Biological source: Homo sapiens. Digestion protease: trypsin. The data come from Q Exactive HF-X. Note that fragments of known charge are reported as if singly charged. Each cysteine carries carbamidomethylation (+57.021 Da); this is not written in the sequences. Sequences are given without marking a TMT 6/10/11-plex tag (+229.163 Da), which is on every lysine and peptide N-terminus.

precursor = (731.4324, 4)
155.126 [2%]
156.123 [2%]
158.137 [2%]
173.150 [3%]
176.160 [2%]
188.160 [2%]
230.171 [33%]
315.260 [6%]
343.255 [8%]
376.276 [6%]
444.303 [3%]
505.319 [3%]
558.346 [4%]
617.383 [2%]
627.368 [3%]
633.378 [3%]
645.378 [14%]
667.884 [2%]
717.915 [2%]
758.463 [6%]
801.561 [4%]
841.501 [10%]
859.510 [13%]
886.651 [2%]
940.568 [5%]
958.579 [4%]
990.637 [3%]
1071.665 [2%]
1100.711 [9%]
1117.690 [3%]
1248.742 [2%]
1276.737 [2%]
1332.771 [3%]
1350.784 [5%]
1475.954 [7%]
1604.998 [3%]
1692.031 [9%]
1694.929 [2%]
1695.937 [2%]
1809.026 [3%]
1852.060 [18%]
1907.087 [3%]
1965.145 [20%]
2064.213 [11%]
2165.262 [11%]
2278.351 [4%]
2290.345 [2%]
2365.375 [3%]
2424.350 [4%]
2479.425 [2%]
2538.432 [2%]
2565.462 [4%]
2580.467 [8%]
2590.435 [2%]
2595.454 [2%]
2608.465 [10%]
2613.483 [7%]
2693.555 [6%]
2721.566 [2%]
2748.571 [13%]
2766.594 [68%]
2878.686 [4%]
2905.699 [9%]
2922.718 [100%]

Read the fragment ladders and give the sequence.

The precursor ion at m/z 731.4324 carries charge 4+, so its neutral mass is 2921.700 Da.

The y series is read from the C-terminus and starts from water plus a proton (19.018):
y1 376.276: +357.258 = K(+229.16)
y2 505.319: +129.043 = E
y3 633.378: +128.059 = Q
y4 990.637: +357.259 = K(+229.16)
y6 1475.954: +485.317 = maybe K(+229.16) + Q; order not shown
y7 1604.998: +129.044 = E
y8 1692.031: +87.033 = S
y9 1852.060: +160.029 = C(+57.02)
y10 1965.145: +113.085 = L/I
y11 2064.213: +99.068 = V
y12 2165.262: +101.049 = T
y13 2278.351: +113.089 = L/I
y14 2365.375: +87.024 = S
y15 2479.425: +114.050 = N
y16 2580.467: +101.042 = T
Difference between MH+ and the last y ion: 342.24 = L/I with the terminal +229.16

b series | from N-terminus | start H+ (1.007):
b1 343.255: +342.248 = L/I with the terminal +229.16
b2 444.303: +101.048 = T
b3 558.346: +114.043 = N
b4 645.378: +87.032 = S
b5 758.463: +113.085 = L/I
b6 859.510: +101.047 = T
b7 958.579: +99.069 = V
b8 1071.665: +113.086 = L/I
b? 2290.345: +1218.680 = a gap, left open
From: last b ion; to: whole peptide (MH+ - H2O); difference: 614.35 = a gap, left open

Sequence with mass gaps: LTNSLTVLCSE[485.317 Da]KQEK. Leu and Ile weigh the same, so both are written L.

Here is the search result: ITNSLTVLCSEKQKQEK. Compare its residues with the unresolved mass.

The gap of 485.317 is K[TMT6plex]Q, calculated 485.316.
Whole peptide: calculated 2921.703 Da, measured 2921.700.

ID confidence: almost certain, 99%
Assignments: 230.171 [intact tag] | 315.260 [a1] | 343.255 [b1] | 376.276 [y1] | 444.303 [b2] | 505.319 [y2] | 558.346 [b3] | 617.383 [a4] | 627.368 [b4-H2O] | 633.378 [y3] | 645.378 [b4] | 758.463 [b5] | 841.501 [b6-H2O] | 859.510 [b6] | 940.568 [b7-H2O] | 958.579 [b7] | 990.637 [y4] | 1071.665 [b8] | 1475.954 [y6] | 1604.998 [y7] | 1692.031 [y8] | 1852.060 [y9] | 1965.145 [y10] | 2064.213 [y11] | 2165.262 [y12] | 2278.351 [y13] | 2290.345 [b14] | 2365.375 [y14] | 2479.425 [y15] | 2580.467 [y16] | 2922.718 [prec]